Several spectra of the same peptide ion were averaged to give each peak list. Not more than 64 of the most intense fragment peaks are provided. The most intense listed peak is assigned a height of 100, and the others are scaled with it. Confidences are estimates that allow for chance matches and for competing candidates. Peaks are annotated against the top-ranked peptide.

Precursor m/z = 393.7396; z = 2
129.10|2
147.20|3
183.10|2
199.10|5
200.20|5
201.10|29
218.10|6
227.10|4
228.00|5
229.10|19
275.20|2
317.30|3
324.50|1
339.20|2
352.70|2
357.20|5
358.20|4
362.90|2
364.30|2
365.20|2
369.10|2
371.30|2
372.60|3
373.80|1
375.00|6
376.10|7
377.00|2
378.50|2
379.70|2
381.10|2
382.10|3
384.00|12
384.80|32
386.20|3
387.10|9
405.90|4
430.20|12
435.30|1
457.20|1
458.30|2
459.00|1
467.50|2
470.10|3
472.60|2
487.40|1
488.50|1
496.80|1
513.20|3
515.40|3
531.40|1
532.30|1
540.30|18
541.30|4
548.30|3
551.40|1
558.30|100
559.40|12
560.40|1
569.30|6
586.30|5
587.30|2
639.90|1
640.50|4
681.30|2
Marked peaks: 147.20 is y1 | 201.10 is a2 or y2-NH3 | 218.10 is y2 | 229.10 is b2 | 317.30 is y3 | 357.20 is b3 | 384.80 is parent-H2O^2+ | 430.20 is y4 | 540.30 is y5-H2O | 558.30 is y5 | 559.40 is y5 13C | 569.30 is b5
Top candidate: DIQLVAK
Estimated probability: 98%
Mods: none
Molecular formula: C35H63N9O11
Theoretical neutral mass: 785.4647 Da
Share of listed intensity explained: 63%
Bonds covered: 5 of 6
Protein: Small ribosomal subunit protein bS1m (mrp51, O42855)
Protein positions: 256-262
Species: Schizosaccharomyces pombe
Residues whose order the peaks leave open: D1-I2

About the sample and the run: Sampled organism(s): Schizosaccharomyces pombe. Fragmentation mode: CID. MS2 resolution: low (0.5 m/z tolerance).